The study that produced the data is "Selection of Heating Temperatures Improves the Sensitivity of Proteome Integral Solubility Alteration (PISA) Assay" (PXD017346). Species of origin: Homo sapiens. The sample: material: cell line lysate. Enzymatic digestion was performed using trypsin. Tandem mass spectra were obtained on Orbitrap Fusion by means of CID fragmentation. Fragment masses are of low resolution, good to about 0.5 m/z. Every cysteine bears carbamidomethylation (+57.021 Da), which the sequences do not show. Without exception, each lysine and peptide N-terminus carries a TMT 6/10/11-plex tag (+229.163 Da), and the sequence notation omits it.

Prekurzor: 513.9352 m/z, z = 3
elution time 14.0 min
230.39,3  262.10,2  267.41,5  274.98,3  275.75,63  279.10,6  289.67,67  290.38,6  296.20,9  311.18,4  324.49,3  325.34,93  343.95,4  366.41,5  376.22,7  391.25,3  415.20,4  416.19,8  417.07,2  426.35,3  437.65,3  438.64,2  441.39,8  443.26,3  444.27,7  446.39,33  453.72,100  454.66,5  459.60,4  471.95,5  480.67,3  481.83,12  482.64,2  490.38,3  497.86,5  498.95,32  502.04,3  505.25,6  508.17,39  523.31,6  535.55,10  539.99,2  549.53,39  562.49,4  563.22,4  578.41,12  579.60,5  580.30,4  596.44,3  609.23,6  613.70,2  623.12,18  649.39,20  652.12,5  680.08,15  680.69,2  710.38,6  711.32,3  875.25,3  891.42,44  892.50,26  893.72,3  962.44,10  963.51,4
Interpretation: NPHAPTIHFNY
Match probability: 0.99
Modified residues: only the fixed ones
Theoretical neutral mass: 1538.7833 Da
Explained intensity: 67%
Bonds covered: 7 of 10
Protein match: Oxygen-dependent coproporphyrinogen-III oxidase, mitochondrial (CPOX, P36551)
Taxon: Homo sapiens
Peptide ends: one end was not made by the enzyme
Explained peaks: 453.72: b10(3+), 325.34: b4(2+), 289.67: b3(2+), 891.42: y7, 549.53: b8(2+), 508.17: prec-H2O(3+), 446.39: y7(2+), 892.50: y7 13C, 649.39: b4, 623.12: b9(2+), 680.08: b10(2+), 481.83: y8(2+), 578.41: b3, 962.44: y8, 296.20: y2, 441.39: b2, 579.60: b3 13C, 963.51: y8 13C, 580.30: y4, 443.26: y3